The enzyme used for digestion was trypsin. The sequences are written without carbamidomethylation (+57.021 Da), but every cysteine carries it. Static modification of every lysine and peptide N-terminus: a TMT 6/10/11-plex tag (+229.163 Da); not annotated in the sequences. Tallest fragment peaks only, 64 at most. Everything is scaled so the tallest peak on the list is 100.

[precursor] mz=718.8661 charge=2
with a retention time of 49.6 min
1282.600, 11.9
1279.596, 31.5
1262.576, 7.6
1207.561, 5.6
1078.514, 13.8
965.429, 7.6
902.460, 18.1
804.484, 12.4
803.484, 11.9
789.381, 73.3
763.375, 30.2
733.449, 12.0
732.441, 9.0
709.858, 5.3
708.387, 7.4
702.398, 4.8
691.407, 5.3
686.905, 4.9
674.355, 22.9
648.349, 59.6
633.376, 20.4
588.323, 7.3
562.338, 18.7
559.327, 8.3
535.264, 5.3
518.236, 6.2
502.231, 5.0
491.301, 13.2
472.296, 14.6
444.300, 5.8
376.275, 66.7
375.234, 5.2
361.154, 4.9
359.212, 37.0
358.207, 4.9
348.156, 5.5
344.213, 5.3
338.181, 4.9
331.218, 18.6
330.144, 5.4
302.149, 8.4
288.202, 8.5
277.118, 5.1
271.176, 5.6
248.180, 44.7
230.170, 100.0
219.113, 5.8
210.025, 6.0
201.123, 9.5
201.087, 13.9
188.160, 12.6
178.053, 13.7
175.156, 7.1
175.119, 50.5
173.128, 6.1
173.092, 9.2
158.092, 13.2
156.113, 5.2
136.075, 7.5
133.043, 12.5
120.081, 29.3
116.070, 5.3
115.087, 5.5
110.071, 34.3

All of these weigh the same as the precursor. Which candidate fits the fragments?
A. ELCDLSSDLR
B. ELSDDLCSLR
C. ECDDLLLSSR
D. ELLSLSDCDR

Option B. Matched b and y ion counts: 6 for A, 14 for B, 3 for C and 5 for D.

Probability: 99%
Ion assignments: y1 (175.12); y2 (288.20); y3 (375.23); y4 (535.26); y5 (648.35); y6 (763.38); y8 (965.43); y9 (1078.51); b1 (359.21); b2 (472.30); b3 (559.33); b4 (674.36); b5 (789.38); b6 (902.46); y1-NH3 (158.09); y2-NH3 (271.18); y3-NH3 (358.21); y4-NH3 (518.24); a1 (331.22); a2 (444.30); precursor-H2O++ (709.86); internal-LCS (361.15); imm(C(cam)) (133.04); whole tag (230.17)